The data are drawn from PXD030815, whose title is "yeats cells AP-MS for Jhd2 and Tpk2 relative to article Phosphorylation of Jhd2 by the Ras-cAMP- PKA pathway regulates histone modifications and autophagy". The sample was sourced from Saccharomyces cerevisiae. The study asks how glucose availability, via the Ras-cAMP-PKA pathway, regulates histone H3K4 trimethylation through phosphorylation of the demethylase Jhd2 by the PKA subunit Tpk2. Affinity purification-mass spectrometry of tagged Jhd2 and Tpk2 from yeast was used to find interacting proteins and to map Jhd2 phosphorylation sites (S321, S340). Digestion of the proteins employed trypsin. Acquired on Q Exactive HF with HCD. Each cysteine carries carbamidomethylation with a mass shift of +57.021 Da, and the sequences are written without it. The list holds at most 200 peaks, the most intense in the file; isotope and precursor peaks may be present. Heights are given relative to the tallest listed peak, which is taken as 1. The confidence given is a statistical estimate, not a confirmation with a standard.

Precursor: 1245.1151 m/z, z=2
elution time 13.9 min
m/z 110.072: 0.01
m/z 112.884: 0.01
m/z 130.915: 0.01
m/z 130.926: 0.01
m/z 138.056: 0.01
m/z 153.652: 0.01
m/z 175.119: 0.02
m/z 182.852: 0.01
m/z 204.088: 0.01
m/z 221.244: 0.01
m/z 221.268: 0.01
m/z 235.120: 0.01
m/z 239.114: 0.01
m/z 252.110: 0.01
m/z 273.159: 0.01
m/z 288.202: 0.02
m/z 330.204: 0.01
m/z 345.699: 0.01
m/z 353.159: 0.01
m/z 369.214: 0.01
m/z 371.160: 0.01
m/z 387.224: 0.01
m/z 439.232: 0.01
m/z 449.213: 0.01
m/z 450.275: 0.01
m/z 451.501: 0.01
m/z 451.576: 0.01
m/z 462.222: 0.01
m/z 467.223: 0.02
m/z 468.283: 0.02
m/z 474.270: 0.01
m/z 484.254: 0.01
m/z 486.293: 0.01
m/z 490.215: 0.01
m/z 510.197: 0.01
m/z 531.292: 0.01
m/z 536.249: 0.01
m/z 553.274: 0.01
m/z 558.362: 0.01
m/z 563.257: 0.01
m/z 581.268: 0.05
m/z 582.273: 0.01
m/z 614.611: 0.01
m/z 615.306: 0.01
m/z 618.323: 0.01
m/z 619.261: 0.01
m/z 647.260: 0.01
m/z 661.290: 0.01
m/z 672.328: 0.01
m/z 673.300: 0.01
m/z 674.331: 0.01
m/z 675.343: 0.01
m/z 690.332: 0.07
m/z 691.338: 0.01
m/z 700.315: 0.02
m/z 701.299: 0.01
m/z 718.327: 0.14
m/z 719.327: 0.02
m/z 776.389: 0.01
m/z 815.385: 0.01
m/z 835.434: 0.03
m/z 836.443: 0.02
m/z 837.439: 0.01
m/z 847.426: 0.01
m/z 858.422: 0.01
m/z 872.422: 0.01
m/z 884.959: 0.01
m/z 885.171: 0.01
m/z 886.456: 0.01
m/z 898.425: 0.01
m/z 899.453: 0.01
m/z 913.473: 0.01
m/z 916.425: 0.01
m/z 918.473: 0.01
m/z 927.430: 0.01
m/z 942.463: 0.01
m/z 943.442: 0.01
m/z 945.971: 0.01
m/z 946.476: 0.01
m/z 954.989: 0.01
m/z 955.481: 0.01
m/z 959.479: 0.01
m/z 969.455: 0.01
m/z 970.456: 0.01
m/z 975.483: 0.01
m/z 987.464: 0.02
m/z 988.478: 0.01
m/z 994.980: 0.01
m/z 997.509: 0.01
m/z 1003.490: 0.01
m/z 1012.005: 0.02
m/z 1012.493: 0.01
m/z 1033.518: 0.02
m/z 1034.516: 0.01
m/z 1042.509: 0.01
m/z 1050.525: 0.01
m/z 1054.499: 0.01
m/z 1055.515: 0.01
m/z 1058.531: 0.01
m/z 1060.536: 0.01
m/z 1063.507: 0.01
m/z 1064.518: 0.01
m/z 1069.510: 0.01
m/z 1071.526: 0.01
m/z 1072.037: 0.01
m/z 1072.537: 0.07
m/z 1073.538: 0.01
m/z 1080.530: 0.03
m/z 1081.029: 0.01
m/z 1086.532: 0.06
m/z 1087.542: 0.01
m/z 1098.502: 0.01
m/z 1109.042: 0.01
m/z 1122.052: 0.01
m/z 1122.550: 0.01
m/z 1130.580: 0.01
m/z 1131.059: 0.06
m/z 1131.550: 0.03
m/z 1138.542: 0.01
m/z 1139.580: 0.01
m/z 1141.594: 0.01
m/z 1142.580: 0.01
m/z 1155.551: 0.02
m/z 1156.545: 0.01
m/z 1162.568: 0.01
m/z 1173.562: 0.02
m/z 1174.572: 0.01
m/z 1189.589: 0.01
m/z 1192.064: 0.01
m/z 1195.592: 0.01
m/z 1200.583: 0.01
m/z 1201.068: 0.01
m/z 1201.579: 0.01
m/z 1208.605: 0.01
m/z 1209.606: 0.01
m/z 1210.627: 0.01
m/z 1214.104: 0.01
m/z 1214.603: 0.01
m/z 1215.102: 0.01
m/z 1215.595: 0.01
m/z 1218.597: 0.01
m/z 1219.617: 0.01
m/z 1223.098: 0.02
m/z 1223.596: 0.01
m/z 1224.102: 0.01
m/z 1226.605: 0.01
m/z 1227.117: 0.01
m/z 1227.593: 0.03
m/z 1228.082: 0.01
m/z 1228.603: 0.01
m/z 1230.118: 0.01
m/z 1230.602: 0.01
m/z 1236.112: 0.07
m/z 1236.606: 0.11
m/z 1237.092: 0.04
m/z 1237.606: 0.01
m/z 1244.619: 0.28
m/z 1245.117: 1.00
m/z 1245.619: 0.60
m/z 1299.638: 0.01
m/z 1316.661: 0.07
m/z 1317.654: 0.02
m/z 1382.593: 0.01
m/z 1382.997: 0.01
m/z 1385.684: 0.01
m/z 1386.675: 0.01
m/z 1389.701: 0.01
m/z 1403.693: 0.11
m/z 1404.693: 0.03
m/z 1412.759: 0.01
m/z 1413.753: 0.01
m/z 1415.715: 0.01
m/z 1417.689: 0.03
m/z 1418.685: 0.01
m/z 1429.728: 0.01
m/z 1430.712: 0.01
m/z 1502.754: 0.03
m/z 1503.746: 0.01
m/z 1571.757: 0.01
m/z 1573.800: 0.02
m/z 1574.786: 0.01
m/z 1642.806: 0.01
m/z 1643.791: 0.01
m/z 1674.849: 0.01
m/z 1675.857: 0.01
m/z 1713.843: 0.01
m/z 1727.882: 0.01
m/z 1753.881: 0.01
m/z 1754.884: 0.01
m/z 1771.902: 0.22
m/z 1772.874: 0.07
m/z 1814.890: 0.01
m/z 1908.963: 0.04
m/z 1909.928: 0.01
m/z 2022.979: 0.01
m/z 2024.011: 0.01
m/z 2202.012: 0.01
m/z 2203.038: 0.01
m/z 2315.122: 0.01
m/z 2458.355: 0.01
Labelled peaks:
ion	m/z
y1+ +R	175.119
y2+ +I	288.202
y4+ +GE	474.270
y5+ +G	531.292
y6+ +S	618.323
y7+ +G	675.343
y8+ +T	776.389
y9+ +A	847.426
y10+ +A	918.473
y11+ +G	975.483
y12+ +P	1072.537
y13+ +F	1219.617
y14+ +P	1316.661
y15+ +S	1403.693
y16+ +V	1502.754
y17+ +A	1573.800
y18+ +T	1674.849
y19+ +P	1771.902
y19++	886.456
y20+ +H	1908.963
y20++	954.989
y21+ +N	2022.979
y21++	1012.005
y22++ +H	1080.530
y23++ +T	1131.059
y24++ +E	1195.592
b4+	467.223
b5+ +N	581.268
b6+ +H	718.327
b7+ +P	815.385
b8+ +T	916.425
b9+ +A	987.464
b10+ +V	1086.532
b11+ +S	1173.562
b13+ +PF	1417.689
b15+ +PG	1571.757
b16+ +A	1642.806
b17+ +A	1713.843
b18+ +T	1814.890
b23+	2202.012
b24+ +I	2315.122
y12-NH3+	1055.515
y14-NH3+	1299.638
y15-H2O+	1385.684
y19-H2O+	1753.881
y20-H2O++	945.971
y21-NH3++	1003.490
y22-H2O++	1071.526
y22-NH3++	1072.037
y23-H2O++	1122.052
b4-H2O+	449.213
b5-H2O+	563.257
b6-H2O+	700.315
b6-NH3+	701.299
b8-H2O+	898.425
b9-H2O+	969.455
b10-NH3+	1069.510
b11-H2O+	1155.551
a4+	439.232
a5+	553.274
a6+	690.332
a13+	1389.701
precursor-H2O++	1236.112
precursor++	1245.117
internal HP	235.120
internal TH	239.114
internal HN	252.110
internal THN	353.159
internal PTAV	369.214
internal THNH	490.215
imm H	110.072
b5+ iso1	582.273
a6+ iso1	691.338
b6+ iso1	719.327
y20-H2O++ iso1	946.476
b9-H2O+ iso1	970.456
y12+ iso1	1073.538
y22++ iso1	1081.029
b10+ iso1	1087.542
y23-H2O++ iso1	1122.550
b11-H2O+ iso1	1156.545
b11+ iso1	1174.572
precursor-H2O++ iso1	1236.606
precursor++ iso1	1245.619
y14+ iso1	1317.654
y15+ iso1	1404.693
b13+ iso1	1418.685
y16+ iso1	1503.746
y18+ iso1	1675.857
y19-H2O+ iso1	1754.884
Interpretation: VETHNHPTAVSPFPGAATGSGGEIR [0.99]
Cleavages seen: 23 of 24
Protein match: Phosphoribosylformylglycinamidine synthase (ADE6, P38972)
Location: 331-355